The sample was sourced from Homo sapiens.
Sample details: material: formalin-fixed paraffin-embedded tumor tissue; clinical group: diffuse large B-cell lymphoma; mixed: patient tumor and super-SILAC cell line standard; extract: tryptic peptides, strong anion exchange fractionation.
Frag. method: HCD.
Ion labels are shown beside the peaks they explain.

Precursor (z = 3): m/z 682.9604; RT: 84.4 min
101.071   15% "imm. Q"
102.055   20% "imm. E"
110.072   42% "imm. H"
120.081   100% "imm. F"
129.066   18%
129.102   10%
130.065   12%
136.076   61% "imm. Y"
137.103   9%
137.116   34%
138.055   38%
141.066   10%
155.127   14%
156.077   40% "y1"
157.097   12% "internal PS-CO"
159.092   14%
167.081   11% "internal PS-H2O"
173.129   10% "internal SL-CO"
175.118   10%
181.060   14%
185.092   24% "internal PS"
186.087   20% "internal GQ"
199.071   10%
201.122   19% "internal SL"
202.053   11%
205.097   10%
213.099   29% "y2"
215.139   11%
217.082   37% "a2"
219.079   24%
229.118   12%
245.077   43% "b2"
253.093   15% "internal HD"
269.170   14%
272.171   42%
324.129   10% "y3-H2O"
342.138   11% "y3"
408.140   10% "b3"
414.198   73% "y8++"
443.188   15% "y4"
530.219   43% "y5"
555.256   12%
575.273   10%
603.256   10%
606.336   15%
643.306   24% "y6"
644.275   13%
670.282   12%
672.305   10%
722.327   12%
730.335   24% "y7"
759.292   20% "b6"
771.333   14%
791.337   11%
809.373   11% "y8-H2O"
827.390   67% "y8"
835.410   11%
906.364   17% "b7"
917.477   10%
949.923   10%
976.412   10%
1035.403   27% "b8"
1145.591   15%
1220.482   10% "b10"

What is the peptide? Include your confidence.
DEYVHDFEGQPSLSTEGH (0.99)

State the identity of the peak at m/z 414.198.
m/z 414.198: y8++, the last 8 residues (PSLSTEGH), charge 2+.

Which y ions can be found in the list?
y1, y2, y3, y4, y5, y6, y7 and y8.

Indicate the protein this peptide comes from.
Mothers against decapentaplegic homolog 4 (SMAD4, Q13485), residues 160 to 177.

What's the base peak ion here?
You are looking at imm. F at m/z 120.081, which corresponds to the immonium ion of phenylalanine.